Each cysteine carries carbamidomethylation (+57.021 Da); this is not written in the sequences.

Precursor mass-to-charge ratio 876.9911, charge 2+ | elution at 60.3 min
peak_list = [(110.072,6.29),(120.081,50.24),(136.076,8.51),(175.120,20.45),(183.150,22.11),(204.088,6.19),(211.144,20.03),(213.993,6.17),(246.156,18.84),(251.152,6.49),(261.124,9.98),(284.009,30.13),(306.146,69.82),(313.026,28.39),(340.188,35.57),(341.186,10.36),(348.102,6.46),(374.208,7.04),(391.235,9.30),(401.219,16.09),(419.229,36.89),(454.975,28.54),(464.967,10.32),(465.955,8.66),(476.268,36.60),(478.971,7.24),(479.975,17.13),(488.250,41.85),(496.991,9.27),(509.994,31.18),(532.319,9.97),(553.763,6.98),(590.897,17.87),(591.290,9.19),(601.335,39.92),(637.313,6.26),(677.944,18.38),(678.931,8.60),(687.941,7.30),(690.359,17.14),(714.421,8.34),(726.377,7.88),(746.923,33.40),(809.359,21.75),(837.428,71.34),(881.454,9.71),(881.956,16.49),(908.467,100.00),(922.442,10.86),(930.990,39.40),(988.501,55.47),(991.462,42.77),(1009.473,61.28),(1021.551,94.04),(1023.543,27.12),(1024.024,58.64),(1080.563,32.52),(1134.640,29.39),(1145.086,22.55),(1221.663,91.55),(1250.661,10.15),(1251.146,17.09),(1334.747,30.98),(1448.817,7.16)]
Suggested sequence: SAFLLSILAFVDMVAR (secure, 99%)
Modified residues: none
Elemental formula: C82H133N19O21S
Calculated mass: 1751.9644 Da
Intensity explained: 46%
Backbone bonds with an ion: 12 of 15
Taxon: Homo sapiens
Order not fixed by the main ion series: S1-F3, M13-V14
Assigned peaks:
- immonium F, 120.081
- y1, 175.120
- y2, 246.156
- b3, 306.146
- a4, 391.235
- b4-H2O, 401.219
- b4, 419.229
- y4, 476.268
- b5, 532.319
- y5, 591.290
- b6-H2O, 601.335
- y6, 690.359
- b7-H2O, 714.421
- y7, 837.428
- y8, 908.467
- y9, 1021.551
- y10, 1134.640
- y11, 1221.663
- y12, 1334.747

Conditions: Origin (species): Homo sapiens. enzyme=trypsin. Fragmentation used: HCD.